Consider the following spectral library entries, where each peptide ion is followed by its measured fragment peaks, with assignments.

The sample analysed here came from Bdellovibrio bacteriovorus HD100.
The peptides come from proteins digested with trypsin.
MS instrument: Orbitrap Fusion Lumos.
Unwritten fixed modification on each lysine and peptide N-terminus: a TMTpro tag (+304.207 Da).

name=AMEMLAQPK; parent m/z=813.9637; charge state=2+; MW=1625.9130
1679.703, 2 | 1641.808, 2 | 1474.719, 3 | 1471.805, 14 | 1470.819, 3 | 1469.787, 15 | 1466.793, 15 | 1465.783, 11 | 1454.778, 2 | 1397.767, 2 |
1322.714, 2 | 1251.672, 5 <y(8)> | 1155.970, 2 | 1143.110, 3 | 1142.631, 2 | 1120.640, 3 <y(7)> | 1119.245, 2 | 1079.555, 40 <b(7)> | 1051.559, 7 <a(7)> | 1011.535, 2 |
991.597, 5 <y(6)> | 968.521, 9 | 961.013, 2 | 951.495, 39 <b(6)> | 923.503, 2 <a(6)> | 880.459, 39 <b(5)> | 860.549, 7 <y(5)> | 852.464, 5 <a(5)> | 804.951, 3 <p-H2O^2> | 796.444, 3 |
786.460, 3 | 767.375, 27 <b(4)> | 747.469, 14 <y(4)> | 745.201, 2 | 739.379, 5 <a(4)> | 715.576, 2 | 712.443, 4 | 676.431, 10 <y(3)> | 662.912, 6 | 659.407, 12 <y(3)-NH3> |
658.420, 5 <y(3)-H2O> | 648.909, 2 | 636.335, 26 <b(3)> | 608.334, 2 <a(3)> | 606.367, 3 | 592.367, 2 | 584.354, 2 | 548.373, 100 <y(2)> | 547.369, 4 | 507.293, 10 <b(2)> |
451.320, 8 <y(1)> | 418.299, 3 | 391.245, 3 | 388.287, 4 | 388.236, 3 | 387.238, 3 | 376.253, 20 <b(1)> | 376.226, 2 | 348.257, 5 <a(1)> | 305.214, 11 <tag ion> |
243.390, 2 | 230.170, 9 | 226.829, 19 | 226.813, 10
Reliability: 99%

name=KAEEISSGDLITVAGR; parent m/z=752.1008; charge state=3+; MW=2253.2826
1968.032, 5 | 1944.052, 15 | 1940.041, 21 | 1934.014, 18 | 1932.015, 15 | 1867.991, 3 | 1861.987, 3 | 1517.777, 21 <y(15)> | 1446.735, 8 <y(14)> | 1370.713, 3 |
1368.706, 4 | 1364.701, 3 | 1317.701, 13 <y(13)> | 1188.656, 17 <y(12)> | 1075.571, 30 <y(11)> | 1049.083, 100 | 1047.578, 98 | 1047.079, 67 | 1013.065, 11 | 988.539, 14 <y(10)> |
975.548, 6 | 927.023, 5 <b(12)^2> | 918.023, 10 <b(12)-H2O^2> | 911.519, 3 | 909.511, 3 | 906.501, 4 | 901.510, 7 <y(9)> | 876.503, 7 <b(11)^2> | 844.485, 3 <y(8)> | 819.962, 25 <b(10)^2> |
819.462, 3 | 805.963, 3 | 763.419, 42 <b(9)^2> | 762.920, 5 | 746.096, 15 <p-H2O^3> | 729.460, 38 <y(7)> | 677.397, 4 <b(7)^2> | 668.391, 3 <b(7)-H2O^2> | 633.878, 10 <b(6)^2> | 624.876, 3 <b(6)-H2O^2> |
618.353, 4 | 616.376, 6 <y(6)> | 590.364, 19 <b(5)^2> | 580.391, 4 | 577.381, 3 | 576.369, 8 | 533.822, 32 <b(4)^2> | 533.321, 5 | 519.824, 9 | 503.292, 11 <y(5)> |
469.301, 13 <b(3)^2> | 404.779, 4 <b(2)^2> | 402.246, 4 <y(4)> | 369.261, 8 <b(1)^2> | 355.262, 3 | 305.213, 4 <tag ion> | 303.177, 6 <y(3)> | 286.150, 4 <y(3)-NH3> | 233.180, 3 | 232.140, 3 <y(2)> |
230.170, 7 | 226.831, 6 | 226.815, 10 | 215.113, 2 <y(2)-NH3>
Reliability: 99%

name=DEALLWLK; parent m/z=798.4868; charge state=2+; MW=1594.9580
1440.844, 27 | 1438.837, 32 | 1435.822, 50 | 1434.826, 34 | 1417.807, 7 | 1363.785, 5 | 1301.209, 3 | 1291.754, 9 | 1176.729, 6 <y(7)> | 1145.649, 26 <b(7)> |
1058.640, 3 | 1047.686, 6 <y(6)> | 1032.563, 36 <b(6)> | 1004.571, 11 <a(6)> | 988.576, 6 | 976.651, 11 <y(5)> | 945.558, 7 | 863.565, 26 <y(4)> | 850.453, 3 | 846.486, 100 <b(5)> |
818.493, 10 <a(5)> | 750.482, 56 <y(3)> | 745.461, 4 | 733.403, 84 <b(4)> | 705.410, 10 <a(4)> | 703.430, 5 | 697.412, 10 | 640.389, 6 | 620.319, 45 <b(3)> | 592.323, 8 <a(3)> |
590.344, 4 | 583.848, 5 | 564.402, 50 <y(2)> | 549.284, 19 <b(2)> | 527.307, 11 | 521.286, 5 <a(2)> | 462.788, 4 | 451.319, 64 <y(1)> | 420.239, 31 <b(1)> | 418.296, 4 |
388.288, 7 | 323.225, 4 | 305.213, 15 <tag ion> | 233.180, 6 | 232.630, 3 | 232.176, 3 | 230.169, 13 | 230.157, 3 | 226.833, 9 | 226.818, 62 |
208.267, 3
Reliability: 99%